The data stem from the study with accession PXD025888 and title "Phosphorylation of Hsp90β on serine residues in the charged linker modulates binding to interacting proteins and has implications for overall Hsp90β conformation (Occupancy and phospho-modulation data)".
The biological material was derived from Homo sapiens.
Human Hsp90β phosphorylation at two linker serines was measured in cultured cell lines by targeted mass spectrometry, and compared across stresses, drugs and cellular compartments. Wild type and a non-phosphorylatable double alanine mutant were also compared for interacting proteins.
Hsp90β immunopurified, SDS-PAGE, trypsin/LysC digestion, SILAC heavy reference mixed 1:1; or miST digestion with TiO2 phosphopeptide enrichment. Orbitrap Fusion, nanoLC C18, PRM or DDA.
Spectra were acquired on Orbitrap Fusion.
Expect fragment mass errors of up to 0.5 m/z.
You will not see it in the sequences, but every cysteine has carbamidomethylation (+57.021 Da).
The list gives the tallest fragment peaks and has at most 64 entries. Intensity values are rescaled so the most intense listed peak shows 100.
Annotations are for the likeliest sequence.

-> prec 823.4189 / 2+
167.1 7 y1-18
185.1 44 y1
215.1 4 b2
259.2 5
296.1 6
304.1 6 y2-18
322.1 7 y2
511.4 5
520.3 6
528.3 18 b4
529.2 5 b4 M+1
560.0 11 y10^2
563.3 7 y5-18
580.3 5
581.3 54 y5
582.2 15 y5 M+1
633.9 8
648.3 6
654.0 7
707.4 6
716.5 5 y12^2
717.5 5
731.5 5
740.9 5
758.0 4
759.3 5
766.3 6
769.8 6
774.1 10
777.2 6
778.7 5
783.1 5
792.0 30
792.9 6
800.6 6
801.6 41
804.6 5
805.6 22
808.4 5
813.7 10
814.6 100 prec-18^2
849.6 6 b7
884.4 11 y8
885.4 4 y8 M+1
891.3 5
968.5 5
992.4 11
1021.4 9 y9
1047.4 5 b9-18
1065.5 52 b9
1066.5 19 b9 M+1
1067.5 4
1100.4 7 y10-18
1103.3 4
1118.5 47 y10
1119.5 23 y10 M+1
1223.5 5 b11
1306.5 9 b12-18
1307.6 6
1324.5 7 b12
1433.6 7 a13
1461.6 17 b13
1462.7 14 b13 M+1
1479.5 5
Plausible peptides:
#1 LTFR[Label:13C(6)15N(4)]PHSTDSATHR[Label:13C(6)15N(4)] 99%
Modified residues: a heavy SILAC label on R4 and a heavy SILAC label on R14
Formula: C57[13C]12H108N16[15N]8O22
Calculated monoisotopic mass: 1644.8235 Da
Share of listed intensity explained: 65%
Bond coverage: 9 of 13
Source protein: RNA polymerase-associated protein LEO1 (LEO1, Q8WVC0)
Residues: 489-502
Taxon: Homo sapiens
Precursor neutral mass: 1644.823 Da